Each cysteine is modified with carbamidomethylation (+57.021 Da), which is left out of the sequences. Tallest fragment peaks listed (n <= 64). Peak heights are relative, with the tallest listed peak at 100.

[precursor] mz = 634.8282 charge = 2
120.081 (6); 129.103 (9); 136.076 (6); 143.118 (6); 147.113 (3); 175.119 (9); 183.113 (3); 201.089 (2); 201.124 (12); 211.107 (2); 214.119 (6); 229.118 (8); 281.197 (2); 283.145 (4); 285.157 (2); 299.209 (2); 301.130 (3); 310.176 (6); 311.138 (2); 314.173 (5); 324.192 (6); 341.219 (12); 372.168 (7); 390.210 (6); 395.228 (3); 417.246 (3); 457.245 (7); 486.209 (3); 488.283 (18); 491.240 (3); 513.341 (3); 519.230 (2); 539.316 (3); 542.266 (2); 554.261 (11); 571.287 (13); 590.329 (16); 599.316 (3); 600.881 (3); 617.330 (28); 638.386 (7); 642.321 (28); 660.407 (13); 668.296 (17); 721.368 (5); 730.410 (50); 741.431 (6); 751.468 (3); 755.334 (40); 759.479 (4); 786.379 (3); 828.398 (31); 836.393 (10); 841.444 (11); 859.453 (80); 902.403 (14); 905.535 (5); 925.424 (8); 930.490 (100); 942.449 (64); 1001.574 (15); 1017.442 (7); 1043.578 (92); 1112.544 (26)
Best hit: GVGINWANFYK - 0.99
PTMs: none
Mass error: +5.4 ppm
Share of listed intensity explained: 26%
Bond coverage: 9 of 10
Source protein: Apical membrane antigen 1 domain-containing protein (BN1205_007640, V4Z337)
Species: Toxoplasma gondii
Stretches of unproven order: G1-V2
Assigned peaks: 942.45 [y7] | 828.40 [y6] | 642.32 [y5] | 1112.54 [y9] | 571.29 [y4] | 554.26 [y4-NH3] | 129.10 [a2] | 925.42 [y7-NH3] | 457.25 [y3] | 372.17 [NWA internal] | 310.18 [y2] | 120.08 [F immonium] | 214.12 [b3] | 136.08 [Y immonium] | 486.21 [NWAN internal] | 147.11 [y1] | 285.16 [GIN internal]

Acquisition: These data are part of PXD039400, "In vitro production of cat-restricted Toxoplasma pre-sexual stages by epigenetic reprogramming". The study covers Homo sapiens and Toxoplasma gondii RH. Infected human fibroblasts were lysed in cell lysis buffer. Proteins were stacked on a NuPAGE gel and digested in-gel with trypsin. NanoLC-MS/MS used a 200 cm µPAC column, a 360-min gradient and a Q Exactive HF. Sample conditions: strain: RH AP2XII-1 mAID / AP2XI-2 mAID; material: infected human foreskin fibroblast cells; genotype: AP2XII-1 and AP2XI-2 conditional double knockdown (auxin-inducible degron); treatment: indole-3-acetic acid (AP2 depletion); time: 48 h; medium: DMEM with 10% fetal bovine serum. The digest was prepared with trypsin. MS instrument: Q Exactive HF.